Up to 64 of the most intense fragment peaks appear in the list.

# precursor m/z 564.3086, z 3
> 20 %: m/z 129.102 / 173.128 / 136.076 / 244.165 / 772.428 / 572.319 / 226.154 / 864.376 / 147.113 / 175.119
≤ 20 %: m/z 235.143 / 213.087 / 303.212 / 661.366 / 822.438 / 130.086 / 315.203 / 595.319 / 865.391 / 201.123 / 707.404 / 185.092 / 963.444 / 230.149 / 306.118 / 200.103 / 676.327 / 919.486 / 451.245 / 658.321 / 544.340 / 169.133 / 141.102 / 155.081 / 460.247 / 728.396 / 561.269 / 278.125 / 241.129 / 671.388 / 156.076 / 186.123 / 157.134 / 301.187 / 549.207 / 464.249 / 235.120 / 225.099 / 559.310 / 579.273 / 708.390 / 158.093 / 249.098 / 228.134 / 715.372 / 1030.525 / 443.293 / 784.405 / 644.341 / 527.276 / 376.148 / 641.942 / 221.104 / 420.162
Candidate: TVTREGKPDYTKAPK
Match confidence: confident, 99%
Chemical formula: C74H123N21O24 | Explained intensity: 58% | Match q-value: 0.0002 | Precursor neutral mass: 1689.904 Da | Stretches of unproven order: T1-V2, T3-G6
Peak annotations:
* 129.102 = y1-H2O+
* 173.128 = a2+
* 136.076 = imm(Y)
* 244.165 = y2+
* 772.428 = b7+
* 226.154 = y2-H2O+
* 147.113 = y1+
* 822.438 = y7+
* 130.086 = y1-NH3+
* 315.203 = y3+
* 201.123 = b2+
* 707.404 = y6+
* 676.327 = int. PDYTKA
* 919.486 = y8+
* 451.245 = y8-H2O++
* 544.340 = y5+
* 460.247 = y8++
* 301.187 = int. TKA
* 464.249 = int. YTKA
* 715.372 = b13-H2O++
* 443.293 = y4+
* 644.341 = b6+
* 376.148 = int. PDY

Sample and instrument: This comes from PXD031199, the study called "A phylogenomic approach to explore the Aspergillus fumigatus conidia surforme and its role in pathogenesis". Recorded for this sample: material: conidial surface peptides (trypsin shaving); medium: potato dextrose agar. The peptides result from digestion with trypsin. The spectra were recorded on Q Exactive HF.